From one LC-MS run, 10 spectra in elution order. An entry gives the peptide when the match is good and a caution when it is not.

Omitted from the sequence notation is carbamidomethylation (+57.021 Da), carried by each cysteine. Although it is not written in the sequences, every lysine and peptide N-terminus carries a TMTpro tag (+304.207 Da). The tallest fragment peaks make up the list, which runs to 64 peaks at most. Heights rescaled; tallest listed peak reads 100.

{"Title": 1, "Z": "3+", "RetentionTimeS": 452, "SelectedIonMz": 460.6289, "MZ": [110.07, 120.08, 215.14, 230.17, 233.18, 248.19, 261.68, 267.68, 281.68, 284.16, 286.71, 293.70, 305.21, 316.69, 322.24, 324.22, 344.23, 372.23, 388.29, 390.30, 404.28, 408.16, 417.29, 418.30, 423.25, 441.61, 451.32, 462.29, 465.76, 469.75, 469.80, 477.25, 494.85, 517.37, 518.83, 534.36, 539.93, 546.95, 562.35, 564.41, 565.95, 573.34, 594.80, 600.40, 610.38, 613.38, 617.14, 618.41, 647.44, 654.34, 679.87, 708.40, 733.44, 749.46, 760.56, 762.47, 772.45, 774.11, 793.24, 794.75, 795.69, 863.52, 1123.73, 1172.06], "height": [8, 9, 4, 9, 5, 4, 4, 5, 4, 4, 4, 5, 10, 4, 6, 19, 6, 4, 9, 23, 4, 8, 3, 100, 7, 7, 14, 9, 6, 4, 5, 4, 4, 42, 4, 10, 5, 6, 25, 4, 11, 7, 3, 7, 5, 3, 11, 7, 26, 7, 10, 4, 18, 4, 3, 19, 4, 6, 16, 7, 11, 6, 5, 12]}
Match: LVTDLT(-18.01)K
Confidence: 90%
Residues the ladder does not order: none
Assignments: 267.68 (y2++), 305.21 (cleaved tag), 324.22 (y3++), 390.30 (a1+), 418.30 (b1+), 423.25 (y5-H2O++), 451.32 (y1+), 517.37 (b2+), 534.36 (y2+), 600.40 (b3-H2O+), 618.41 (b3+), 647.44 (y3+), 733.44 (b4+), 762.47 (y4+), 863.52 (y5+)

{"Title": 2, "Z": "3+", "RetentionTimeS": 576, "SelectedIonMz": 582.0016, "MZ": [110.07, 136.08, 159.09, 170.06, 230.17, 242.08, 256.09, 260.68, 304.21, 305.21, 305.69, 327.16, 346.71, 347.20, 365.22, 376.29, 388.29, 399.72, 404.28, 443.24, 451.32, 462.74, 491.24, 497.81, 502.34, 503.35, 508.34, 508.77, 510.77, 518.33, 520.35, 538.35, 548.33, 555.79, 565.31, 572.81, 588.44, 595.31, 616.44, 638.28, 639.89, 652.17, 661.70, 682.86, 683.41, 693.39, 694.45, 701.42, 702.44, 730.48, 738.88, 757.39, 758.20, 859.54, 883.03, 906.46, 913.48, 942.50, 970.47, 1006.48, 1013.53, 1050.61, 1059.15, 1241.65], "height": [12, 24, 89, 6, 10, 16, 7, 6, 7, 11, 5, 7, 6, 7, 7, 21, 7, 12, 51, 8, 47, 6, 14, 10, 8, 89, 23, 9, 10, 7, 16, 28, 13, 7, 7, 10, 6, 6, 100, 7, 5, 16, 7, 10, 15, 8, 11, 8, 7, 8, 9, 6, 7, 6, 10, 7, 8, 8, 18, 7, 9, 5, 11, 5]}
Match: unknown

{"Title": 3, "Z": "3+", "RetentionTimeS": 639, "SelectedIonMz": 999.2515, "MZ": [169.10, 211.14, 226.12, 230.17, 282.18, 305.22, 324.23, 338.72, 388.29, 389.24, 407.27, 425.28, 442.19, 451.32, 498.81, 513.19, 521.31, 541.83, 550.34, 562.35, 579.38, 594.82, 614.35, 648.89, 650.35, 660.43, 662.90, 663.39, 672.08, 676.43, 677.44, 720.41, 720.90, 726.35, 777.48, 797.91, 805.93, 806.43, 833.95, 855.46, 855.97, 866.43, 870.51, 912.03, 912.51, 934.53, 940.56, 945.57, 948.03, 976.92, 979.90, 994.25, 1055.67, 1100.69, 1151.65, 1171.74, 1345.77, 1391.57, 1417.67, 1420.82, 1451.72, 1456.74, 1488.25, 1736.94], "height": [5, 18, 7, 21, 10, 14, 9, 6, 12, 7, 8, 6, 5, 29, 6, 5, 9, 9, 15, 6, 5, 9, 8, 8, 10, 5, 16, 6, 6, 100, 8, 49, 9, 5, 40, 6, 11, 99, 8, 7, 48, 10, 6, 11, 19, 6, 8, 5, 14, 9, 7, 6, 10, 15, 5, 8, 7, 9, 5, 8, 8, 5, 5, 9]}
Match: NFTKPQDGDVIAPLITPQK selected as M+1
Confidence: 99%
From protein: Deoxynucleoside triphosphate triphosphohydrolase SAMHD1 (SAMHD1, Q9Y3Z3)
Residues the ladder does not order: N1-K4, P5-Q6, G8-D9, P13-I15
Assignments: 169.10 (int AP), 211.14 (int PL), 226.12 (int PQ), 282.18 (int IAP), 305.22 (cleaved tag), 338.72 (y3++), 389.24 (y4++), 425.28 (int PLIT), 451.32 (y1+), 513.19 (int PQDGD), 541.83 (b4-NH3++), 550.34 (b4++), 562.35 (y2-NH3+), 579.38 (y2+), 650.35 (b3-NH3+), 662.90 (b6++), 676.43 (y3+), 720.41 (b7++), 777.48 (y4+), 797.91 (b9-NH3++), 806.43 (b9++), 855.97 (b10++), 912.51 (b11++), 948.03 (b12++), 1100.69 (y7+), 1151.65 (b16-NH3++), 1171.74 (y8+)

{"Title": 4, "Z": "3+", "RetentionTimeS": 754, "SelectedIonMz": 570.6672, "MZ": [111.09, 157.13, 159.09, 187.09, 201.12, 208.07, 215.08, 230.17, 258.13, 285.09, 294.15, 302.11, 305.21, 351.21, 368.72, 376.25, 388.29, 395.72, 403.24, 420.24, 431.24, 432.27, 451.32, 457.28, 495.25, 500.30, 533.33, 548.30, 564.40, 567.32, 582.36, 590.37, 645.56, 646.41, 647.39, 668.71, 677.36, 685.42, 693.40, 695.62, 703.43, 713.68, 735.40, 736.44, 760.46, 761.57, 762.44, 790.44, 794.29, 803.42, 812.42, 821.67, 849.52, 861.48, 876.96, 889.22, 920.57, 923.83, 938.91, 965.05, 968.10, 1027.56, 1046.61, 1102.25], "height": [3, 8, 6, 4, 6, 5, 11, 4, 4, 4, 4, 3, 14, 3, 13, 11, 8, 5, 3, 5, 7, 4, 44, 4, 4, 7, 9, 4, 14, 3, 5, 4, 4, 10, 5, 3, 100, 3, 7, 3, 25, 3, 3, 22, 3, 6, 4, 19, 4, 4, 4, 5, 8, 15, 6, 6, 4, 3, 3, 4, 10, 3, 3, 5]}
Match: AWDIAIAT(-18.01)MK
Confidence: 90%
From protein: Peptidyl-prolyl cis-trans isomerase FKBP4 (FKBP4, Q02790)
Residues the ladder does not order: W2-D3, A7-T8
Assignments: 159.09 (imm. W), 215.08 (int T(-18.01)M), 302.11 (int WD), 305.21 (cleaved tag), 368.72 (y4++), 376.25 (b1+), 451.32 (y1+), 582.36 (y2+), 647.39 (y3-H2O+), 677.36 (b3+), 736.44 (y4+), 762.44 (a4+), 790.44 (b4+), 849.52 (y5+), 861.48 (b5+), 920.57 (y6+)

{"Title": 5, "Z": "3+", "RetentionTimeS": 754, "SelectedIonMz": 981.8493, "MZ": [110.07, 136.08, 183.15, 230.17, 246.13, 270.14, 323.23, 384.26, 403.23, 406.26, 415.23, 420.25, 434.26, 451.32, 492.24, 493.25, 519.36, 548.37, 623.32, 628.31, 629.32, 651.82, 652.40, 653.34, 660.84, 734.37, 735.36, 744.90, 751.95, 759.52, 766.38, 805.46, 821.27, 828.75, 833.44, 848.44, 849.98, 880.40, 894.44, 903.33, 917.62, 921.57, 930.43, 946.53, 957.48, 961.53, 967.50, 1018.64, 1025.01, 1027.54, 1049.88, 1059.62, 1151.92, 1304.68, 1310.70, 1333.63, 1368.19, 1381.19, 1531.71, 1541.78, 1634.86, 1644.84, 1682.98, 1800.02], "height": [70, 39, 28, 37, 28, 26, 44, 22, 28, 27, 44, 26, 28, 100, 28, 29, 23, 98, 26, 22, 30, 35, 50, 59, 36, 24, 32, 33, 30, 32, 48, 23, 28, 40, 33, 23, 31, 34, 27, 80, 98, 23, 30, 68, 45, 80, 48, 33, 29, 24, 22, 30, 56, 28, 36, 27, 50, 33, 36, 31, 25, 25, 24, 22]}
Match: EWNVICITDVVYNHTAANSK selected as M+1
Confidence: 65%
Assignments: 110.07 (imm. H), 136.08 (imm. Y), 406.26 (a1+), 434.26 (b1+), 451.32 (y1+), 652.40 (y3+), 734.37 (b3+), 833.44 (b4+), 946.53 (b5+)

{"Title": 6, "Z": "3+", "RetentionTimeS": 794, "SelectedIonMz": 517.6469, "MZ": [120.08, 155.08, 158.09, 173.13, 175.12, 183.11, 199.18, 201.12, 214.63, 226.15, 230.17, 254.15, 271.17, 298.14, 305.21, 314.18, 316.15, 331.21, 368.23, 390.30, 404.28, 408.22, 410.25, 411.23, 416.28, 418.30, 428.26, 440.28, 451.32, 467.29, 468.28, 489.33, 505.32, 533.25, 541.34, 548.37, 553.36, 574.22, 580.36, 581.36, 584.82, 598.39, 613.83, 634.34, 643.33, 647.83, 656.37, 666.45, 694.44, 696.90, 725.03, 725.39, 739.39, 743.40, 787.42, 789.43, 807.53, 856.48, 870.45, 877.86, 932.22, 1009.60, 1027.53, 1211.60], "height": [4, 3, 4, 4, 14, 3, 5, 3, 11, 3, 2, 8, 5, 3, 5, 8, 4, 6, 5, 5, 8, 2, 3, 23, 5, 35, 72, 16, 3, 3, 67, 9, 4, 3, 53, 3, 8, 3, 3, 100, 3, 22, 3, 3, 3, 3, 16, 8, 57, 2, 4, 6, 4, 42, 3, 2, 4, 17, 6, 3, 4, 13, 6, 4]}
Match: YLLLSDLPGVR selected as M+1
Confidence: 99%
From protein: ATP synthase subunit s, mitochondrial (DMAC2L, Q99766)
Residues the ladder does not order: G9-V10
Assignments: 155.08 (int PG), 158.09 (y1-NH3+), 173.13 (int LS-CO), 175.12 (y1+), 183.11 (int LS-H2O), 201.12 (int LS), 214.63 (y4++), 254.15 (int PGV), 271.17 (y5++), 298.14 (int LSD-H2O), 305.21 (cleaved tag), 314.18 (y3-NH3+), 316.15 (int LSD), 331.21 (y3+), 410.25 (y4-H2O+), 411.23 (y4-NH3+), 428.26 (y4+), 440.28 (a1+), 468.28 (b1+), 541.34 (y5+), 553.36 (a2+), 581.36 (b2+), 656.37 (y6+), 666.45 (a3+), 694.44 (b3+), 725.39 (y7-H2O+), 743.40 (y7+), 807.53 (b4+), 856.48 (y8+)

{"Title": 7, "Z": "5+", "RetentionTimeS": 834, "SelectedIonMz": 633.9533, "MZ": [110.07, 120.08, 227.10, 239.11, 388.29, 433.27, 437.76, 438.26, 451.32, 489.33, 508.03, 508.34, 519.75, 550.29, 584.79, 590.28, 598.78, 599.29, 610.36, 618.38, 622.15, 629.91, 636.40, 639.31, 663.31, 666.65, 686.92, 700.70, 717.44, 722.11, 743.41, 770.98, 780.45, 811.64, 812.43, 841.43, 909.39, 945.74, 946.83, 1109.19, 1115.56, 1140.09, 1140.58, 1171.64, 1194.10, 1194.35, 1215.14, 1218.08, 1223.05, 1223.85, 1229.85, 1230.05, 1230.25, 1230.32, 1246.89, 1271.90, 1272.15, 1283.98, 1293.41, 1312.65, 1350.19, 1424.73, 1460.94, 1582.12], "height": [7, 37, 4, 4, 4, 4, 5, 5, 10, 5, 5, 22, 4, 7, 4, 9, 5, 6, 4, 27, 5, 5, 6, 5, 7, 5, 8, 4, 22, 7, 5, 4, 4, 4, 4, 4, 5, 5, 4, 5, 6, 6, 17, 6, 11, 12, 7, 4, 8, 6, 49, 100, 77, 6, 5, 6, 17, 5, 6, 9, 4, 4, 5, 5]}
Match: ALEVFPEFAAAHSNLASVLQQQGK selected as M+2
Confidence: 85%
From protein: UDP-N-acetylglucosamine--peptide N-acetylglucosaminyltransferase 110 kDa subunit (OGT, O15294)
Residues the ladder does not order: A1-L2, F5-Q21
Assignments: 110.07 (imm. H), 120.08 (imm. F), 451.32 (y1+), 489.33 (b2+), 508.34 (y2+), 618.38 (b3+), 636.40 (y3+), 717.44 (b4+), 1215.14 (y20-H2O++)

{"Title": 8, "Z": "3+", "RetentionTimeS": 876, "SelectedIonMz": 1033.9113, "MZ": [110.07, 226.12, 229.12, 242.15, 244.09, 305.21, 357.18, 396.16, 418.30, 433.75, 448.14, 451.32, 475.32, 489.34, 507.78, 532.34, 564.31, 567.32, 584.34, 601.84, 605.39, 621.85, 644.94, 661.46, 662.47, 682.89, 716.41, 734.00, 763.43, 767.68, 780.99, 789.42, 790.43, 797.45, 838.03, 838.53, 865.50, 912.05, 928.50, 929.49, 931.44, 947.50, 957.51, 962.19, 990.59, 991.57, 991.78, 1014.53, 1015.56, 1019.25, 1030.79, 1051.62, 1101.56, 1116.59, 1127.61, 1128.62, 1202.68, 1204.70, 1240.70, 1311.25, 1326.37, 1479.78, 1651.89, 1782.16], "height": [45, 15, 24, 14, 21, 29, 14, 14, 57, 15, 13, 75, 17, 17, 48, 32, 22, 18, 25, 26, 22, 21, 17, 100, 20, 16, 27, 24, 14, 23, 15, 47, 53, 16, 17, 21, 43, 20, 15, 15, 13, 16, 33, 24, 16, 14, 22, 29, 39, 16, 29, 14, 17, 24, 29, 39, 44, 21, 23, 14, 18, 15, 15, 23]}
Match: LNPCPAGIIDQLSVIPNSNEPLK selected as M+2
Confidence: 99%
From protein: WD repeat-containing protein 7 (WDR7, Q9Y4E6)
Residues the ladder does not order: P3-C4, P5-A6, D10-I15, P16-N17, S18-E20, P21-L22
Assignments: 226.12 (int PAG), 242.15 (int AGI), 305.21 (cleaved tag), 357.18 (int IDQ), 418.30 (b1+), 451.32 (y1+), 532.34 (b2+), 601.84 (y8++), 661.46 (y3+), 789.42 (b4+), 957.51 (b6+), 991.57 (y6+), 1014.53 (b7+), 1127.61 (b8+), 1128.62 (b8+ isotope), 1202.68 (y8+), 1240.70 (b9+)

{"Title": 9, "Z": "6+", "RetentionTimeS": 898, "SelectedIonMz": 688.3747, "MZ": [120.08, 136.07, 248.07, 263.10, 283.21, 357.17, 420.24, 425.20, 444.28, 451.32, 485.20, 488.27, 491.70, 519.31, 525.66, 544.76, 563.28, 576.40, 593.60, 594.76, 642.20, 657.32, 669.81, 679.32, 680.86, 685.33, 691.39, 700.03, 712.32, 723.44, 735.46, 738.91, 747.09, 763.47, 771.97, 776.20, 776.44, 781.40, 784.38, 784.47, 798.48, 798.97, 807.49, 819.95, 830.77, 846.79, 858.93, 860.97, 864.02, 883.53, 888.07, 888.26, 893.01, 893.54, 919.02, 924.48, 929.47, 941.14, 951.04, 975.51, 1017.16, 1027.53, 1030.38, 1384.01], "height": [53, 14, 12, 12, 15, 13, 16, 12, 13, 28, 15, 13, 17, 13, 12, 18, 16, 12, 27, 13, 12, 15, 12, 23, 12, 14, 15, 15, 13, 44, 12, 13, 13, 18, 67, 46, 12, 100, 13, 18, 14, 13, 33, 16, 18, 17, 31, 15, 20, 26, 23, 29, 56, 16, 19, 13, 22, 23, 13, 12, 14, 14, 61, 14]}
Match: DVFDFIPGSDQLNVISCQGLAPSQGRPGLSLVK selected as M+2
Confidence: 90%
From protein: Collagen alpha-1(VI) chain (COL6A1, P12109)
Residues the ladder does not order: F3-D4, F5-S16, C17-G19, S23-V32
Assignments: 120.08 (imm. F), 420.24 (b1+), 451.32 (y1+), 485.20 (int PGSDQ), 519.31 (b2+), 691.39 (y17+++), 723.44 (y11++), 763.47 (y12-NH3++), 771.97 (y12++), 781.40 (b4+), 798.48 (y13-H2O++), 798.97 (y13-NH3++), 807.49 (y13++), 864.02 (y14++), 883.53 (y15-H2O++)

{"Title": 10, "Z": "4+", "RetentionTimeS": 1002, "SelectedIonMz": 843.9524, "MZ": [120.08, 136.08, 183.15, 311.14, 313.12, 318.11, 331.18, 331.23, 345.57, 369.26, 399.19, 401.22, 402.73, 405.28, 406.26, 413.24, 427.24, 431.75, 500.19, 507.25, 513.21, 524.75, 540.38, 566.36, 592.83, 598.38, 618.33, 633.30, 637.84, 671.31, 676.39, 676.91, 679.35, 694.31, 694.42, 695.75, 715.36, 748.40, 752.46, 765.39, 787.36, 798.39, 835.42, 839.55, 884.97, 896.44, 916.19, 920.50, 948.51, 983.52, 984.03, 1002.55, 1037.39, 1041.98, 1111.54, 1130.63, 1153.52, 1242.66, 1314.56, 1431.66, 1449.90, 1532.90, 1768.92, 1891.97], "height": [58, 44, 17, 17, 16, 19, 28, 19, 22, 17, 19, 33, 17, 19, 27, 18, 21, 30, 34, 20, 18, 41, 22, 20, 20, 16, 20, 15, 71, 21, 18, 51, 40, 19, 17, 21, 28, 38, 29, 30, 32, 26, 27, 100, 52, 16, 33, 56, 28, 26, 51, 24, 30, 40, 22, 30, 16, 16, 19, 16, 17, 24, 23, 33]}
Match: no reliable match

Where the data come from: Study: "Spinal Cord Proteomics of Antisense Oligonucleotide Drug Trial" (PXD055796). Taxonomy: Homo sapiens. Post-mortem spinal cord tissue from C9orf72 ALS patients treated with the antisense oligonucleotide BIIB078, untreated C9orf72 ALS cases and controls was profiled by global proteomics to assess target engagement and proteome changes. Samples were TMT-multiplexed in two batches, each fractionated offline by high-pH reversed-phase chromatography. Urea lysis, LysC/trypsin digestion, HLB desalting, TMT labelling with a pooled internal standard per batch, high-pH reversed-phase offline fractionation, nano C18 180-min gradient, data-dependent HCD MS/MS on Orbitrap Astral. Sample details: run type: fraction series; material: spinal cord tissue; extract: high-pH reversed-phase peptide fraction; fraction: 23. The protease here was trypsin. These are HCD spectra acquired on Orbitrap Astral.